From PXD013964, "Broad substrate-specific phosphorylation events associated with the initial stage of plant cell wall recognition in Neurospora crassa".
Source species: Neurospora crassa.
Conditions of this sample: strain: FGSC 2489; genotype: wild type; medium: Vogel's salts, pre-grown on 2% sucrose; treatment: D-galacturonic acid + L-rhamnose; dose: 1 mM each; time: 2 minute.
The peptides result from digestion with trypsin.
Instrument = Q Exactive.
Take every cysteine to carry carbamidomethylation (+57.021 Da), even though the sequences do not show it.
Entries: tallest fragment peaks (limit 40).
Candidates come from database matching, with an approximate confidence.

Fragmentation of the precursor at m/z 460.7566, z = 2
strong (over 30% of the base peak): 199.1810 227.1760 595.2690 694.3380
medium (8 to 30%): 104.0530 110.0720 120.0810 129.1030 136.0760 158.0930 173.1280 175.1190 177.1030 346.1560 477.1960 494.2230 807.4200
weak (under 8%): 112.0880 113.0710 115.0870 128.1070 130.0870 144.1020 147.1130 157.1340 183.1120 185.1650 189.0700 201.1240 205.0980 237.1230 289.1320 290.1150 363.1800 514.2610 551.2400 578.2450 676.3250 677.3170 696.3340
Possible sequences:
#1 IIVTMGMR (prob. 99%)
Molecular formula: C39H73N11O10S2; Calculated monoisotopic mass: 919.4983 Da; Precursor error: +0.3 ppm; Matched intensity: 78%; Cleavages seen: 6 of 7; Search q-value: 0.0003; Measured neutral mass: 919.499 Da; Residues the ladder does not order: G6-M7
Peaks accounted for: imm. M = 104.0530, imm. R-NH3 = 112.0880, y1-NH3 = 158.0930, internal-VT-CO = 173.1280, y1 = 175.1190, internal-VT-H2O = 183.1120, internal-MG = 189.0700, a2 = 199.1810, internal-VT = 201.1240, b2 = 227.1760, y2-NH3 = 289.1320, internal-TMG = 290.1150, y3-NH3 = 346.1560, y3 = 363.1800, y4-NH3 = 477.1960, y4 = 494.2230, y5-NH3 = 578.2450, y5 = 595.2690, y6-H2O = 676.3250, y6-NH3 = 677.3170, y6 = 694.3380, y7 = 807.4200